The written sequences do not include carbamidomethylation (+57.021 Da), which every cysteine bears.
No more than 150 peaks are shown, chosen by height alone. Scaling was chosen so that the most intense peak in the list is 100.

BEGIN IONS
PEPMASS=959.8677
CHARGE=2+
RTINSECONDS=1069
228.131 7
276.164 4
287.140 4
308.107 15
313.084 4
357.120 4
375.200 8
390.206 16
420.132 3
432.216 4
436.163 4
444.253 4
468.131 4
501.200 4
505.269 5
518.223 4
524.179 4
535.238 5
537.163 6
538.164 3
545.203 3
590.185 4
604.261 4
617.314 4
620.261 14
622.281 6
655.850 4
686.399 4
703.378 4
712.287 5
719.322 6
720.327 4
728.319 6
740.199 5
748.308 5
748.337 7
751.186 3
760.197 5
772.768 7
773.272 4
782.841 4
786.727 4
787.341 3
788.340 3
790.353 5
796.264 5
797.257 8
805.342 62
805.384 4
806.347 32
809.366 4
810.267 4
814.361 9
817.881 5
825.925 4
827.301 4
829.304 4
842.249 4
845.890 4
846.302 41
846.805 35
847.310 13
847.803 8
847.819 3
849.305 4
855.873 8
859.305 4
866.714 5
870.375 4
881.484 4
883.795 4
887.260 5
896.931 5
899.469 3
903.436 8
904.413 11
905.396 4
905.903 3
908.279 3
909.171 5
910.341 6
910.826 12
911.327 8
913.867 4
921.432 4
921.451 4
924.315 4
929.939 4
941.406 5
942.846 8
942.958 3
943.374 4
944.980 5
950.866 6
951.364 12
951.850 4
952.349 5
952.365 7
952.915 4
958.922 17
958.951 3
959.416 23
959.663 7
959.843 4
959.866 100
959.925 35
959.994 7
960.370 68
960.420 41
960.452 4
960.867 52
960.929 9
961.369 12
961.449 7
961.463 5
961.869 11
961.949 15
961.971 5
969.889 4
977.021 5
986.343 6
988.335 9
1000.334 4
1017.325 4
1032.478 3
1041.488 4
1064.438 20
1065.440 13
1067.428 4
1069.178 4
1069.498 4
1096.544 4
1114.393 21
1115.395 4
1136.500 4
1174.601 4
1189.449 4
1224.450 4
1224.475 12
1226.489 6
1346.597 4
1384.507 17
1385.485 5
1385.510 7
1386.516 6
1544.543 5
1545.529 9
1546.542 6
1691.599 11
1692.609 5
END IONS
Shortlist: {"VQFCCCCVGQDDNTR": "confident"}
Modifications: only the fixed ones
Calculated monoisotopic mass: 1917.7226 Da
Explained intensity: 51%
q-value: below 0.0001
Source protein: Diacylglycerol lipase-beta (Daglb, Q91WC9)
Order taken from the database: T14-R15
Ions assigned: b2 = 228.131; y2 = 276.164; int(FC) = 308.107; b3 = 375.200; y3 = 390.206; int(QFC) = 436.163; b4 = 535.238; y5 = 620.261; y6 = 748.308; y12^2 = 772.768; y12^2 isotope = 773.272; y7-H2O = 787.341; y7-H2O isotope = 788.340; y7 = 805.342; y7 isotope = 806.347; y13^2 = 846.302; y13^2 isotope = 846.805; y13^2 2nd isotope = 847.310; y13^2 3rd isotope = 847.819; y8 = 904.413; y14^2 = 910.341; precursor-H2O^2 = 950.866; precursor-NH3^2 = 951.364; precursor^2 = 959.866; precursor^2 isotope = 960.370; precursor^2 2nd isotope = 960.867; precursor^2 3rd isotope = 961.369; y9 = 1064.438; y9 isotope = 1065.440; b8 = 1114.393; b8 isotope = 1115.395; y10 = 1224.475; y11 = 1384.507; y11 isotope = 1385.510; y11 2nd isotope = 1386.516; y12 = 1544.543; y13 = 1691.599; y13 isotope = 1692.609
Probable co-eluting peptide: DQAQEDAQEIADTPSGDK (2+), giving y7 = 719.322; y8 = 790.353; y9 = 903.436; y10 = 1032.478; y13 = 1346.597

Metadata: Organism of origin: Mus musculus. The study asks how macrophage metabolism and proteome are reprogrammed in two mouse models of beta-globin disorders: Berkeley sickle cell mice (Berk-ss) and beta-thalassemia mice (Hbbth3/+). Both are compared with background C57BL6/J mice. Spleen macrophages, liver macrophages and peripheral blood mononuclear cells were profiled by metabolomics and proteomics. The sample: material: spleen macrophages; health: beta-thalassemia; genotype: Hbbth3/+ (heterozygous beta1/beta2 globin deletion). Proteolysis: trypsin. Source instrument: timsTOF Pro 2.